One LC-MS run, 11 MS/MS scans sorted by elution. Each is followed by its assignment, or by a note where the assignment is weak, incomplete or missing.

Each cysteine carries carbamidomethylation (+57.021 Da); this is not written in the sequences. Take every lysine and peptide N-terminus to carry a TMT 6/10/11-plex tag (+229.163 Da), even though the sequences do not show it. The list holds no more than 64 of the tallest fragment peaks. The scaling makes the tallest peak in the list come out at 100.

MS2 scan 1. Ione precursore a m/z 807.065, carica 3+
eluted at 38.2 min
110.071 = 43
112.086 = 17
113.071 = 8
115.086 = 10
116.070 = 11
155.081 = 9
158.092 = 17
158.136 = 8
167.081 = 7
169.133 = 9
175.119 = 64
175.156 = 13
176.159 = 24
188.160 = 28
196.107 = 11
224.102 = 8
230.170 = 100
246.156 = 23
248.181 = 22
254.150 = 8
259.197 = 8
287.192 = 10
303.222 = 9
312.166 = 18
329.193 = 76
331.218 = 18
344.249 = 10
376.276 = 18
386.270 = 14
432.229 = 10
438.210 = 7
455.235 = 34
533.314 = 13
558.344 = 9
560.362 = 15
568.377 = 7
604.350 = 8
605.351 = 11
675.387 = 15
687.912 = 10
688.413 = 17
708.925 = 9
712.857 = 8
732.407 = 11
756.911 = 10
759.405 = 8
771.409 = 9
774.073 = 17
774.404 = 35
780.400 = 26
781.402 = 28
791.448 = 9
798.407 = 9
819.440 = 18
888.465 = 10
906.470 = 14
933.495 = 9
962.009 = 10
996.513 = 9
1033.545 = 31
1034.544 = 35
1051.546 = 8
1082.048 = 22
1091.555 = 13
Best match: TTTAAGSSHSRPGVPVEGS[Phospho]PGR via the M+2 peak
Conf.: probable
Mods: phosphorylation on S19; Calculated mass: 2416.1699 Da; Intensity explained: 56%
Ion assignments: H immonium at 110.071 | R-NH3 immonium at 112.086 | y1-NH3 at 158.092 | y1 at 175.119 | whole tag at 230.170 | int PGV at 254.150 | a1 at 303.222 | y3-NH3 at 312.166 | y3 at 329.193 | b1 at 331.218 | y5-H3PO4 at 455.235 | b3 at 533.314 | b4 at 604.350 | b4 13C at 605.351 | b5 at 675.387 | b6 at 732.407 | y8-H3PO4 at 780.400 | y8-H3PO4 13C at 781.402 | a7 at 791.448 | b7 at 819.440 | b8-H2O at 888.465 | b8 at 906.470 | y11-H3PO4 at 1033.545 | y11-H3PO4 13C at 1034.544

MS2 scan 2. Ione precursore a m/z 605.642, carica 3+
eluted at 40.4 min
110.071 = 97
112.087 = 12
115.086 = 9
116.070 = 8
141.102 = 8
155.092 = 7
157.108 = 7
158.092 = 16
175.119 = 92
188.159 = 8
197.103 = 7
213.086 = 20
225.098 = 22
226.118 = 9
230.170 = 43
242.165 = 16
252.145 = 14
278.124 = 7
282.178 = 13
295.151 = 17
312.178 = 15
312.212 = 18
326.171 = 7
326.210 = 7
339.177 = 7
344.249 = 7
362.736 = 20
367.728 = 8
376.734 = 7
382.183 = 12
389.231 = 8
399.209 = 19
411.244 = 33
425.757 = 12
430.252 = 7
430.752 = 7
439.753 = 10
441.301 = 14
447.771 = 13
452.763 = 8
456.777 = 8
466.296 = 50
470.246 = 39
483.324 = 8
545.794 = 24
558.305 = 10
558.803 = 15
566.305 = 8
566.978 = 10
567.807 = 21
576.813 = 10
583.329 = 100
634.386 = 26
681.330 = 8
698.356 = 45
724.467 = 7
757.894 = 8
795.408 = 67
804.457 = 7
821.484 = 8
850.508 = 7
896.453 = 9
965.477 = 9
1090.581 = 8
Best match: PRPATS[Phospho]TPDLASHR
Conf.: probable
Other contenders: PRPAT[Phospho]STPDLASHR [unlikely]
The site of the modification is ambiguous.
Mods: phosphorylation on S6; Calculated mass: 1813.9039 Da; Intensity explained: 74%
Ion assignments under the best match: H immonium at 110.071 | R-NH3 immonium at 112.087 | y1-H2O at 157.108 | y1-NH3 at 158.092 | y1 at 175.119 | int SH-CO at 197.103 | int PD at 213.086 | int SH at 225.098 | whole tag at 230.170 | b2++ at 242.165 | b3-NH3++ at 282.178 | y2-NH3 at 295.151 | y2 at 312.178 | int PDL at 326.171 | b4++ at 326.210 | b5-H2O++ at 367.728 | b5++ at 376.734 | y3-NH3 at 382.183 | y3 at 399.209 | b6-H3PO4++ at 411.244 | b2-NH3 at 466.296 | y4 at 470.246 | b2 at 483.324 | y5-NH3 at 566.305 | b9-H3PO4++ at 567.807 | y5 at 583.329 | b4-NH3 at 634.386 | y6-NH3 at 681.330 | y6 at 698.356 | y7 at 795.408 | b6-H3PO4 at 821.484 | y8 at 896.453 | y9-H3PO4 at 965.477

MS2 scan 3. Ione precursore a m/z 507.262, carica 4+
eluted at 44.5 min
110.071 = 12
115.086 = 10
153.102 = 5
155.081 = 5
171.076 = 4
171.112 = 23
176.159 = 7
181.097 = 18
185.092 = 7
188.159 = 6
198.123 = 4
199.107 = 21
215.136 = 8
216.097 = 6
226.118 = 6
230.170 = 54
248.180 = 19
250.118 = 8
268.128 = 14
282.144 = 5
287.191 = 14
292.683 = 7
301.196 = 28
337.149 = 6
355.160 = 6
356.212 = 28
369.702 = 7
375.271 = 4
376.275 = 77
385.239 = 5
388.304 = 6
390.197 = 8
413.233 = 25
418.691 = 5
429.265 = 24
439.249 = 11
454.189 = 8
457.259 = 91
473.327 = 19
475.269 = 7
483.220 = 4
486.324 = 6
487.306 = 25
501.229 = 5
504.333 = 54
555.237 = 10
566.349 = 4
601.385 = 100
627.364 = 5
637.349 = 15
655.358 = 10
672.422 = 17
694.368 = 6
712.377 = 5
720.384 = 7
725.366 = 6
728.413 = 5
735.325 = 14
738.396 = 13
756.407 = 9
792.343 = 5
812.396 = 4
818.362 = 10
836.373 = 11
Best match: GS[Phospho]TPTTPTSSQAPQK
Conf.: probable
Other contenders: GST[Phospho]PTTPTSSQAPQK [unlikely]
The site of the modification is ambiguous.
Mods: phosphorylation on S2; Calculated mass: 2025.0185 Da; Intensity explained: 68%
Ion assignments under the best match: int TP-CO at 171.112 | int TP-H2O at 181.097 | int PQ-CO at 198.123 | int TP at 199.107 | int SQ at 216.097 | int PQ at 226.118 | whole tag at 230.170 | b1 at 287.191 | y3-NH3++ at 292.683 | y3++ at 301.196 | b2-H3PO4 at 356.212 | y1 at 376.275 | b2 at 454.189 | b3-H3PO4 at 457.259 | y2-H2O at 486.324 | y2-NH3 at 487.306 | int PTSSQ at 501.229 | y2 at 504.333 | b3 at 555.237 | y3 at 601.385 | y10++ at 637.349 | b5-H3PO4 at 655.358 | y4 at 672.422 | b5-H2O at 735.325 | b6-H3PO4 at 756.407 | b6-H2O at 836.373

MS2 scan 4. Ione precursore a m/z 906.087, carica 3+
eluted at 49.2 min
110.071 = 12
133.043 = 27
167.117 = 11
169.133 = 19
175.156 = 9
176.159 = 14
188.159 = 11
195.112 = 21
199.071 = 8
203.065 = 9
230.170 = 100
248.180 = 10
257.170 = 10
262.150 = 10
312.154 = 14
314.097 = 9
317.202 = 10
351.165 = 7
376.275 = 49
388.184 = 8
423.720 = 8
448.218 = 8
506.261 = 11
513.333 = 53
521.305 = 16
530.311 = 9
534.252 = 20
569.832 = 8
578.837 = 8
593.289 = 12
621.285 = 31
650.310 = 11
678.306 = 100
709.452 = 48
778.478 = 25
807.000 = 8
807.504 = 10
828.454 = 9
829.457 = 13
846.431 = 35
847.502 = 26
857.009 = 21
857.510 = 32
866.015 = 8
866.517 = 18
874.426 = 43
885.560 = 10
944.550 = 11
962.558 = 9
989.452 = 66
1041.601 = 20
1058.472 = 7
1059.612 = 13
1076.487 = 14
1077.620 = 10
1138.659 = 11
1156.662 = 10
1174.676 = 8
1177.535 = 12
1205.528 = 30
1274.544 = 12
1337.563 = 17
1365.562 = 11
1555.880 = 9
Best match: SGCSGPVDSECPPPPSS[Phospho]PVHK
Conf.: probable
Mods: phosphorylation on S17; Calculated mass: 2715.2439 Da; Intensity explained: 69%
Ion assignments: H immonium at 110.071 | C(cam) immonium at 133.043 | int PP-CO at 167.117 | int PP at 195.112 | int DS at 203.065 | whole tag at 230.170 | y2++ at 257.170 | int PVD at 312.154 | b1 at 317.202 | y1 at 376.275 | a3 at 506.261 | y2 at 513.333 | y8-H3PO4++ at 530.311 | b3 at 534.252 | y9-H3PO4++ at 578.837 | a4 at 593.289 | b4 at 621.285 | a5 at 650.310 | b5 at 678.306 | y4 at 709.452 | y5-H3PO4 at 778.478 | a7 at 846.431 | b7 at 874.426 | y7-H3PO4 at 962.558 | b8 at 989.452 | b9-H2O at 1058.472 | y8-H3PO4 at 1059.612 | b9 at 1076.487 | y9-H3PO4 at 1156.662 | a10 at 1177.535 | b10 at 1205.528 | a11 at 1337.563 | b11 at 1365.562

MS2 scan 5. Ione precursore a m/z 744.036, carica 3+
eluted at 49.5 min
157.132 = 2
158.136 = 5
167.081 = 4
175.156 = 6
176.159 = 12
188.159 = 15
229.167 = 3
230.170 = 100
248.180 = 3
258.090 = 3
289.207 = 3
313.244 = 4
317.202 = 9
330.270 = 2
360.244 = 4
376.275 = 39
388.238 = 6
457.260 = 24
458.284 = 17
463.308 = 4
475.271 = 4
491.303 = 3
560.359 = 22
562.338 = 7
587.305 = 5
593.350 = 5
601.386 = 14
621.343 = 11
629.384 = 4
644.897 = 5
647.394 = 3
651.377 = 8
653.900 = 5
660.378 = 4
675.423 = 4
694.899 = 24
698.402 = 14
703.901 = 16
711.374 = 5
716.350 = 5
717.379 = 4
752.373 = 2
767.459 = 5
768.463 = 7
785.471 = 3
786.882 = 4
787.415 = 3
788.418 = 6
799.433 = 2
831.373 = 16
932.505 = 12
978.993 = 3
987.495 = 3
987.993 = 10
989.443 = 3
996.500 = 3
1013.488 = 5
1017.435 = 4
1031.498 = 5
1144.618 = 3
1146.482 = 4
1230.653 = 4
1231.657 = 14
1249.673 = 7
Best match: PMEEDGEEKS[Phospho]PSK
Conf.: confident
Mods: phosphorylation on S10; Calculated mass: 2229.0845 Da; Intensity explained: 40%
Ion assignments: whole tag at 230.170 | y1 at 376.275 | y2 at 463.308 | y3 at 560.359 | b3 at 587.305 | y4-H3PO4 at 629.384 | y8-H3PO4++ at 651.377 | parent-H3PO4+++ at 711.374 | b4 at 716.350 | b9++ at 752.373 | b10-H3PO4++ at 786.882 | b5 at 831.373 | a7 at 989.443 | b7 at 1017.435 | b8 at 1146.482

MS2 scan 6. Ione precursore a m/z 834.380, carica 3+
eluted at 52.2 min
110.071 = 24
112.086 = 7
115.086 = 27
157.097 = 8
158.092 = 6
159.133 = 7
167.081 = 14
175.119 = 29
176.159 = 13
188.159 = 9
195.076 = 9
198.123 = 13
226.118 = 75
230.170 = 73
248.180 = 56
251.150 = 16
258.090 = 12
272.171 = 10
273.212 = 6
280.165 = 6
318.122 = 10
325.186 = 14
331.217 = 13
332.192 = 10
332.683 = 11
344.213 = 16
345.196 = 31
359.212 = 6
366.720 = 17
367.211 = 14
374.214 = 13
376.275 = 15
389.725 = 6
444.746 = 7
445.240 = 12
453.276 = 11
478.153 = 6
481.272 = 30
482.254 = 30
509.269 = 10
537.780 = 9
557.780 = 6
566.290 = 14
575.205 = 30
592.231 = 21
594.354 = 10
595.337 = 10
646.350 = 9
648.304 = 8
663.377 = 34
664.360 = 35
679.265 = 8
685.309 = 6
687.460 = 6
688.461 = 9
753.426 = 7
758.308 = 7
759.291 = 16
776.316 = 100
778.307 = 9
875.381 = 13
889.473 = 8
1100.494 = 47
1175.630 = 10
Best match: NHLSPQQGGAT[Phospho]PQVPSPCCR via the M+1 peak
Conf.: possible
Other contenders: NHLS[Phospho]PQQGGATPQVPSPCCR via the M+1 peak [unlikely]; NHLSPQQ[Deamidated]GGAT[Phospho]PQVPSPCCR [unlikely]; NHLSPQ[Deamidated]QGGAT[Phospho]PQVPSPCCR [unlikely]
Ion assignments under the best match: H immonium at 110.071 | R-NH3 immonium at 112.086 | y1-NH3 at 158.092 | y1 at 175.119 | int PQ-CO at 198.123 | int PQ at 226.118 | whole tag at 230.170 | int HL at 251.150 | int PC at 258.090 | y2-NH3 at 318.122 | int PQV at 325.186 | b4-H2O++ at 332.192 | b4-NH3++ at 332.683 | b1 at 344.213 | b5++ at 389.725 | b6-H2O++ at 444.746 | b6-NH3++ at 445.240 | a2 at 453.276 | y3-NH3 at 478.153 | b2 at 481.272 | b7-NH3++ at 509.269 | b8-NH3++ at 537.780 | b9-NH3++ at 566.290 | y4-NH3 at 575.205 | y4 at 592.231 | b3 at 594.354 | b4-H2O at 663.377 | b4-NH3 at 664.360 | y5 at 679.265 | y6-H2O at 758.308 | y6-NH3 at 759.291 | y6 at 776.316 | y7 at 875.381 | b6-NH3 at 889.473 | y9 at 1100.494

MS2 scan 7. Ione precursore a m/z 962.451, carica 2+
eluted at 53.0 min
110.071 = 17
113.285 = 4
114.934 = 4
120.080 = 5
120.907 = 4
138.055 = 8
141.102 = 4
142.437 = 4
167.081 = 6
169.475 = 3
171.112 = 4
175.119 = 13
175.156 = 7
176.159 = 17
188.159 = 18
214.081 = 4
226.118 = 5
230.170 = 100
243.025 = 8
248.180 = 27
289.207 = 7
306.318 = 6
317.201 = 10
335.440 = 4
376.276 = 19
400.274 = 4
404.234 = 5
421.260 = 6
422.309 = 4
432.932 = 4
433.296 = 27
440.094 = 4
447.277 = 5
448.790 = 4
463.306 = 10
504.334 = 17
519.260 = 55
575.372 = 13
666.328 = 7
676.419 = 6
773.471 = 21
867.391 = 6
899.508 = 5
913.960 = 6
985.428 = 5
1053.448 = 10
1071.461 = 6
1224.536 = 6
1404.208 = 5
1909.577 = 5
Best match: SSDFTCGS[Phospho]PTAAGK
Conf.: probable
Other contenders: SSDFT[Phospho]CGSPTAAGK [unlikely]
The site of the modification is ambiguous.
Mods: phosphorylation on S8; Calculated mass: 1922.8851 Da; Intensity explained: 56%
Ion assignments under the best match: F immonium at 120.080 | whole tag at 230.170 | a1 at 289.207 | b1 at 317.201 | y1 at 376.276 | b2 at 404.234 | y2 at 433.296 | y3 at 504.334 | b3 at 519.260 | y4 at 575.372 | b4 at 666.328 | y5 at 676.419 | y6 at 773.471 | y8-H3PO4 at 899.508 | b8-H3PO4 at 1053.448

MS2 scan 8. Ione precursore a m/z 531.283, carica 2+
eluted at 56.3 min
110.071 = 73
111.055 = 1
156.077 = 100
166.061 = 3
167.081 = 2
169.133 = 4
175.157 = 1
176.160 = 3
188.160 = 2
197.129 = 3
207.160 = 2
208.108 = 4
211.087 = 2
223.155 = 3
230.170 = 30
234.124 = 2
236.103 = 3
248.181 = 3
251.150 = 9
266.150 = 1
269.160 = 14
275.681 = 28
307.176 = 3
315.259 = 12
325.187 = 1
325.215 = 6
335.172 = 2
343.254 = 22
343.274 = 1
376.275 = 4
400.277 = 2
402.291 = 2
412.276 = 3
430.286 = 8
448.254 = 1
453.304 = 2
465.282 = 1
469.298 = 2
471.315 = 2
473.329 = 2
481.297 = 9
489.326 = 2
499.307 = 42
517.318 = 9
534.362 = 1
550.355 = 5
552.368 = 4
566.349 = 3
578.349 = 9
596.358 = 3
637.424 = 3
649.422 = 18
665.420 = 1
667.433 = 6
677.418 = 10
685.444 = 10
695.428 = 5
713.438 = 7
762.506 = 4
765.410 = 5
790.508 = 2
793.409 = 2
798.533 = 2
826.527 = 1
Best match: LSS[Phospho]PVLH
Conf.: confident
Mods: phosphorylation on S3; Calculated mass: 1060.5521 Da; Intensity explained: 63%
Ion assignments: H immonium at 110.071 | y1 at 156.077 | int PV-CO at 169.133 | int PV at 197.129 | whole tag at 230.170 | y2-H2O at 251.150 | y2 at 269.160 | a1 at 315.259 | b1 at 343.254 | a2 at 402.291 | b2-H2O at 412.276 | b2 at 430.286 | y4 at 465.282 | b3-H3PO4 at 499.307 | b4-H3PO4 at 596.358 | b5-H3PO4 at 695.428 | a5 at 765.410 | b5 at 793.409

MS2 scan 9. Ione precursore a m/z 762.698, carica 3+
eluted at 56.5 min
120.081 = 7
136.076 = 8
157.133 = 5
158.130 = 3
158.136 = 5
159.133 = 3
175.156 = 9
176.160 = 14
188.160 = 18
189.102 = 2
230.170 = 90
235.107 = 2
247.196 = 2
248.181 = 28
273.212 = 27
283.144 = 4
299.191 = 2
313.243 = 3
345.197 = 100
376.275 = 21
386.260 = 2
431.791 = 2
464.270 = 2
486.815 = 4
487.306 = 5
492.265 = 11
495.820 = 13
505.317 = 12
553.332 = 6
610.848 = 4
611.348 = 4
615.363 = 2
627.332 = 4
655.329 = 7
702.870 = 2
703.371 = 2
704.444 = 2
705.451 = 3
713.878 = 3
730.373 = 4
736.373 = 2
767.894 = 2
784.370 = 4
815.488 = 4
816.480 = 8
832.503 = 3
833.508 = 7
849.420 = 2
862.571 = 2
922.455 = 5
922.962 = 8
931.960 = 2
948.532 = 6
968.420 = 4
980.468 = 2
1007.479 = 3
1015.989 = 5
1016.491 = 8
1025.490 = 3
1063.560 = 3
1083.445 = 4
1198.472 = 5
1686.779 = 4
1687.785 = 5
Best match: N[Deamidated]FY[Phospho]ESDDDQKEK
Conf.: probable
Mods: deamidation on N1 and phosphorylation on Y3; Calculated mass: 2285.0709 Da; Intensity explained: 55%
Ion assignments: F immonium at 120.081 | Y immonium at 136.076 | whole tag at 230.170 | b1 at 345.197 | y1 at 376.275 | y3++ at 431.791 | a2 at 464.270 | y4-H2O++ at 486.815 | y2-H2O at 487.306 | b2 at 492.265 | y4++ at 495.820 | y2 at 505.317 | y5++ at 553.332 | y6++ at 610.848 | y6++ 13C at 611.348 | int QKE at 615.363 | y8-H2O++ at 702.870 | y8-H2O++ 13C at 703.371 | y3 at 862.571

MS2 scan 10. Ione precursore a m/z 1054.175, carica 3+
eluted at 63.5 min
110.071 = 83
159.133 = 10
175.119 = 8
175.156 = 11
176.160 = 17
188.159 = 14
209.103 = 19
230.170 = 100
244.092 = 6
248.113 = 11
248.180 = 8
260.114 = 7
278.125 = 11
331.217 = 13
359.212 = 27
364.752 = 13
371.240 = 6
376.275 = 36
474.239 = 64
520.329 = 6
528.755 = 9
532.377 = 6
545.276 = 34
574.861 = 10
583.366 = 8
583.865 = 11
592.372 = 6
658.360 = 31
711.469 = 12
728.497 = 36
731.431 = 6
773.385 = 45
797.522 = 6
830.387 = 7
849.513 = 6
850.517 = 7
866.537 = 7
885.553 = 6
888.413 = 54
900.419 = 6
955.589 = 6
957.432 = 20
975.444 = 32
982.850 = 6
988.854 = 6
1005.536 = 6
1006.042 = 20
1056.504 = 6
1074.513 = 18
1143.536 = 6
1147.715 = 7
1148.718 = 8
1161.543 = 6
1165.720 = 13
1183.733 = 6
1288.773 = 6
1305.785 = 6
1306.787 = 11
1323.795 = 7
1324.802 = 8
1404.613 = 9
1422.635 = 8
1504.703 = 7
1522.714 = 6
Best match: EDALDDSVSSSSVHAS[Phospho]PLASS[Phospho]PVRK via the M+1 peak
Conf.: possible
Other contenders: EDALDDSVSSSS[Phospho]VHASPLASS[Phospho]PVRK via the M+1 peak [unlikely]; EDALDDSVSSS[Phospho]SVHASPLASS[Phospho]PVRK via the M+1 peak [unlikely]; EDALDDSVSS[Phospho]SSVHASPLASS[Phospho]PVRK via the M+1 peak [unlikely]
The site of the modification is ambiguous.
Ion assignments under the best match: H immonium at 110.071 | int HA at 209.103 | whole tag at 230.170 | a1 at 331.217 | b1 at 359.212 | y4++ at 364.752 | y1 at 376.275 | b2 at 474.239 | y2 at 532.377 | b3 at 545.276 | y9-H3PO4++ at 583.366 | y9-H3PO4++ 13C at 583.865 | b4 at 658.360 | y4-NH3 at 711.469 | y4 at 728.497 | b5 at 773.385 | y5-H3PO4 at 797.522 | b6 at 888.413 | y7-H3PO4 at 955.589 | b7-H2O at 957.432 | b7 at 975.444 | b8-H2O at 1056.504 | b8 at 1074.513 | b9-H2O at 1143.536 | b9 at 1161.543 | y9-H3PO4 at 1165.720 | b12 at 1422.635

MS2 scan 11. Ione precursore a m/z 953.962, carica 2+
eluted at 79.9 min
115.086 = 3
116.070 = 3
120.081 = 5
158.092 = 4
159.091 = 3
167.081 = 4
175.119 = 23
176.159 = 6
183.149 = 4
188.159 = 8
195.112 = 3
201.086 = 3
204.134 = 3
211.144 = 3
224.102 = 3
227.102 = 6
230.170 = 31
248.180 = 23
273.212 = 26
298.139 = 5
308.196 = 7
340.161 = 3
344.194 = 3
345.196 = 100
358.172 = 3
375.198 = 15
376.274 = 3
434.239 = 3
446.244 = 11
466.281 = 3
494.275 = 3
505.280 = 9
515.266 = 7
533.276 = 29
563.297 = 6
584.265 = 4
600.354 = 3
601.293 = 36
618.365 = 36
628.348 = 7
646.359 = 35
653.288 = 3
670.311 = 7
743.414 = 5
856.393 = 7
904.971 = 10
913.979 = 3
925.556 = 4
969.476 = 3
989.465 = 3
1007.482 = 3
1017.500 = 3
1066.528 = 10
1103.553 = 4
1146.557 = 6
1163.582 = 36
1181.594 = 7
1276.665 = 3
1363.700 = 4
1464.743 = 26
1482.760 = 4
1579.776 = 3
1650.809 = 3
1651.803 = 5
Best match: NTSLPPLWS[Phospho]PEAER via the M+1 peak
Conf.: likely
Ion assignments: y1-NH3 at 158.092 | W immonium at 159.091 | y1 at 175.119 | whole tag at 230.170 | int PEA at 298.139 | int LPP at 308.196 | y3-NH3 at 358.172 | y3 at 375.198 | int PPLW at 494.275 | b3-NH3 at 515.266 | y5-NH3 at 584.265 | y5 at 601.293 | b4-NH3 at 628.348 | y6-H3PO4 at 670.311 | y7-H3PO4 at 856.393 | y8-H3PO4 at 969.476 | y9-H3PO4 at 1066.528 | y10-H3PO4 at 1163.582 | y11-H3PO4 at 1276.665 | y12-H3PO4 at 1363.700 | y13-H3PO4 at 1464.743

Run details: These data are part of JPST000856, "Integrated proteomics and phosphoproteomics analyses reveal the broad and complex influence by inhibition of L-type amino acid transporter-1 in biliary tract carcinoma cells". Sample organism: Homo sapiens. Experimental condition: strain: KKU-100; material: biliary tract cancer cells; extract: IMAC phosphopeptide enrichment. Protease for the digest: trypsin. Instrument | Q Exactive.